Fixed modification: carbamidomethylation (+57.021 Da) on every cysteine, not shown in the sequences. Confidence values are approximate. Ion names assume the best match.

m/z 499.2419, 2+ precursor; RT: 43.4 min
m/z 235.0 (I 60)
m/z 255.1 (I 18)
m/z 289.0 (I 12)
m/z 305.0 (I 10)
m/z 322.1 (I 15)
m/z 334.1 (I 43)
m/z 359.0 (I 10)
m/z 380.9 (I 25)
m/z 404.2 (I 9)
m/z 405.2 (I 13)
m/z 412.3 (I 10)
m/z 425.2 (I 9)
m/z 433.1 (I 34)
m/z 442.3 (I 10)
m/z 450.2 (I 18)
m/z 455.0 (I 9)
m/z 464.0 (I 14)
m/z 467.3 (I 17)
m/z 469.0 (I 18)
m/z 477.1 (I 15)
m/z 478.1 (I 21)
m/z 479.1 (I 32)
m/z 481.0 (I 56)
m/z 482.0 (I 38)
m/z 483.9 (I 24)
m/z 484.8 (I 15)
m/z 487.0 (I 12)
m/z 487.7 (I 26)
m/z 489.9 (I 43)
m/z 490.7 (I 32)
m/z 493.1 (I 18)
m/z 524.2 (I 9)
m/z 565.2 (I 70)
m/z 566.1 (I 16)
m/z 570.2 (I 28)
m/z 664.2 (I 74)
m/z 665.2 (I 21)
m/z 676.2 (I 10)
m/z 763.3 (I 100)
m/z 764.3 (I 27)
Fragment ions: 322.1 y2 +FR; 450.2 y3 +Q; 565.2 y4 +D; 664.2 y5 +V; 763.3 y6 +V; 235.0 b2 +AM(diox); 334.1 b3 +V; 433.1 b4 +V; 676.2 b6 +DQ; 405.2 a4; 489.9 prec-H2O^2+; 566.1 y4 M+1; 665.2 y5 M+1; 764.3 y6 M+1
First choice: AM(diox)VVDQFR, probability 0.90
Chemical formula: C42H68N12O14S
Error: -0.6 ppm
Cleavages seen: 5 of 7
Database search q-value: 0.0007
Species: Escherichia coli
Observed mass: 996.469 Da

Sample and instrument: Species: Escherichia coli. The sample: method: C18 nanoLC, Orbitrap Fusion Lumos, positive mode, DDA CID. The peptides result from digestion with trypsin. Fragmentation by CID. Expect fragment mass errors of up to 0.5 m/z.